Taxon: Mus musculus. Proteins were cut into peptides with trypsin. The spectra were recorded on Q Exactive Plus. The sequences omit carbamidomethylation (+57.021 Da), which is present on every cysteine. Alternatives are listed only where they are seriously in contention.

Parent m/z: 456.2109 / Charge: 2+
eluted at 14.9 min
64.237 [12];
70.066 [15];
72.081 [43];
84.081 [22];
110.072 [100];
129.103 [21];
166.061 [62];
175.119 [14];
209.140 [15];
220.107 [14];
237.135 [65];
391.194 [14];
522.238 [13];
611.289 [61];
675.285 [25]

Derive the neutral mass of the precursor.
910.407 Da. Working: subtract the proton mass 1.00728 from the m/z, then multiply by 2.

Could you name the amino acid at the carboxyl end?
It is arginine (R).

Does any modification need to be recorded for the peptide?
Yes. Present: oxidation on M4.

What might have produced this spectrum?
VHHM[Oxidation]SER [0.95]

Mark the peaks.
y1 175.119; y3 391.194; y5 675.285; b2 237.135; y5-64 611.289; a2 209.140; imm(V) 72.081; imm(H) 110.072

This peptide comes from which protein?
BTB/POZ domain-containing protein KCTD6 (Kctd6, Q8BNL5), residues 210 to 216.

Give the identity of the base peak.
The ion imm(H) accounts for m/z 110.072: the immonium ion of histidine.

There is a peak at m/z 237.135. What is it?
What appears at m/z 237.135 is b2, namely the first 2 residues (VH), charge 1+.

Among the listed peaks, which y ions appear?
y1, y3 and y5.